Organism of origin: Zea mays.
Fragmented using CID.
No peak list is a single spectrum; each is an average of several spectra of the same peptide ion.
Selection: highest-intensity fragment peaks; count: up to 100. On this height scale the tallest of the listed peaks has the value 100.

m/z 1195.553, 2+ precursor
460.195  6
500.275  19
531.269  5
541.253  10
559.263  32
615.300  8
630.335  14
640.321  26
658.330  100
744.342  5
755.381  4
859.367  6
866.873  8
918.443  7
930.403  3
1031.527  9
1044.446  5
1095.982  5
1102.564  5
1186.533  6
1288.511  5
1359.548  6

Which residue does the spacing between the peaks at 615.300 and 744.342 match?
Peak-to-peak difference 129.042; matches glutamate (E), residue mass 129.043.

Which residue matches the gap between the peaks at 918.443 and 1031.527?
A residue mass of 113.084, that of leucine or isoleucine (L/I), matches the observed gap of 113.084.

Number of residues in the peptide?
22 amino acid residues.

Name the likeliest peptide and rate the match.
VTGTAEVPYLADENADEDPDLR
Match confidence: secure

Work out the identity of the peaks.
500.275 (y4); 615.300 (y5); 744.342 (y6); 859.367 (y7); 930.403 (y8); 1044.446 (y9); 1288.511 (y11); 1359.548 (y12); 866.873 (y15(2+)); 559.263 (b6); 658.330 (b7); 755.381 (b8); 918.443 (b9); 1031.527 (b10); 1102.564 (b11); 541.253 (b6-H2O); 640.321 (b7-H2O); 531.269 (a6); 630.335 (a7); 1186.533 (precursor-H2O(2+))